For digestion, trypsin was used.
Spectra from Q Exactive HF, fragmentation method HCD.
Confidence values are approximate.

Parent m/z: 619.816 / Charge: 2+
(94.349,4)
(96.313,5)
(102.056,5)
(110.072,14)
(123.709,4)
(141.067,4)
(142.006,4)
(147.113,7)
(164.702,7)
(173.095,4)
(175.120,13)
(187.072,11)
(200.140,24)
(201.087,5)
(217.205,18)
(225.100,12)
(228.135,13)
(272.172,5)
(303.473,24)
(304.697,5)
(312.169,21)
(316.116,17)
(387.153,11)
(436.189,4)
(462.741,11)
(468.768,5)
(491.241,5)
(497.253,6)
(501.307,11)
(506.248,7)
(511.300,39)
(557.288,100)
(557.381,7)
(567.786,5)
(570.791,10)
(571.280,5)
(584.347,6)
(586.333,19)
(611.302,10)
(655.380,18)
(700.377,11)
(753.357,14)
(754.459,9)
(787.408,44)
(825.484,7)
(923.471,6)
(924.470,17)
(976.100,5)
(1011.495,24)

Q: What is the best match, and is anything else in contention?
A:
- NLSHSNPNTVR (prob. 99%)

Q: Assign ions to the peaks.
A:
175.120,y1
586.333,y5
700.377,y6
787.408,y7
924.470,y8
462.741,y8^2
1011.495,y9
228.135,b2
497.253,y9-H2O^2
200.140,a2
611.302,parent-NH3^2
110.072,immonium H

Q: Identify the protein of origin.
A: LD28549p (Dmel\CG10973, Q95RI2), residues 151 to 161.

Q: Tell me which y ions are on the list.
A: y1, y5, y6, y7, y8 and y9.

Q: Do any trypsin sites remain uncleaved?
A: No.

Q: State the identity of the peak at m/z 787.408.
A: m/z 787.408 is due to y7, that is, the last 7 residues (SNPNTVR), charge 1+.